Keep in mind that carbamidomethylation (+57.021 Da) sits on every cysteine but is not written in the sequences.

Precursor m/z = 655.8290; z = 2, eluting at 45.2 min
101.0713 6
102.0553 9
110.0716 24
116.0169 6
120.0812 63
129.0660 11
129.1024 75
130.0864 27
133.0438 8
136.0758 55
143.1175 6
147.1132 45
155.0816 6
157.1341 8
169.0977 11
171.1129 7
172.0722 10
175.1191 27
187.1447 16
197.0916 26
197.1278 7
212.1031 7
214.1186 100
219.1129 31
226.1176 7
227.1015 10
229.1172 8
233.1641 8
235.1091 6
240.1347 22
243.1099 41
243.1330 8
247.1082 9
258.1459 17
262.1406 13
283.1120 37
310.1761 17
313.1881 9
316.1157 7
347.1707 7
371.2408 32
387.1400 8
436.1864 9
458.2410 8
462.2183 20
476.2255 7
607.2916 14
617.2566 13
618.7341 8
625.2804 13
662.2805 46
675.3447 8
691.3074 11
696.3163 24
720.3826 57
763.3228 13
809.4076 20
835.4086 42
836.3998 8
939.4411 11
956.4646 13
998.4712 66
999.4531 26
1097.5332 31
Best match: VNVYDINNGFR
Est. probability: 0.99
Modified residues: none; Molecular formula: C58H87N17O18; Cleavages seen: 6 of 10; Neutral mass: 1309.643 Da
Ions assigned: 214.1186 is b2, 998.4712 is y8, 120.0812 is immonium F, 720.3826 is y6, 136.0758 is immonium Y, 835.4086 is y7, 1097.5332 is y9, 175.1191 is y1, 197.0916 is b2-17, 607.2916 is y5, 313.1881 is b3, 458.2410 is b4-18, 476.2255 is y4-17

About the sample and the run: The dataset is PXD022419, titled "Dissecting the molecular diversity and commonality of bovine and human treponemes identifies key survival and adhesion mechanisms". Digestion protease: trypsin. Measurements were performed with Q Exactive as the instrument.